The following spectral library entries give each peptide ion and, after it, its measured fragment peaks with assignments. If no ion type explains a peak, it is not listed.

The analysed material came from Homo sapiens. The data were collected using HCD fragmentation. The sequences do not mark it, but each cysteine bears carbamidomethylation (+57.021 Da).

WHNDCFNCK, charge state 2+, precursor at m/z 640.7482
110.071(65) = imm. H
120.081(11) = imm. F
129.102(40) = y1-H2O+
130.086(8) = y1-NH3+
133.043(20) = imm. C(cam)
147.113(21) = y1+
159.092(52) = imm. W
252.108(9) = internal HN
290.115(6) = y2-NH3+
296.149(6) = a2+
324.145(98) = b2+
404.160(9) = y3-NH3+
421.186(26) = y3+
438.187(8) = b3+
536.190(7) = b4-NH3+
539.195(7) = y8-NH3++
547.711(78) = y8++
632.237(64) = parent-NH3++
728.286(22) = y5+
843.307(21) = y6+
940.322(20) = y7-NH3+
957.355(100) = y7+
1094.411(8) = y8+
Posterior probability: 99%

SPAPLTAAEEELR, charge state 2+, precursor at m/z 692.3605
141.102(4) = internal PA-CO
157.097(24) = a2+
169.097(8) = internal PA
175.119(5) = y1+
183.149(20) = internal PL-CO
185.092(38) = b2+
211.144(15) = internal PL
238.119(11) = b3-H2O+
256.129(32) = b3+
288.203(12) = y2+
294.181(4) = internal PLT-H2O
312.192(8) = internal PLT
353.180(4) = b4+
383.229(5) = internal APLT
417.244(4) = y3+
438.270(5) = a5+
454.266(2) = internal PLTAA
466.267(4) = b5+
546.288(9) = y4+
549.302(2) = b6-H2O+
555.794(22) = y10-H2O++
564.799(59) = y10++
567.316(2) = b6+
591.310(4) = y11-H2O++
600.317(11) = y11++
648.842(5) = y12++
675.329(12) = y5+
683.352(1) = parent-H2O++
746.367(30) = y6+
817.406(39) = y7+
918.453(69) = y8+
1031.535(19) = y9+
1096.506(1) = b11+
1110.579(4) = y10-H2O+
1128.591(100) = y10+
1199.626(31) = y11+
Posterior probability: 99%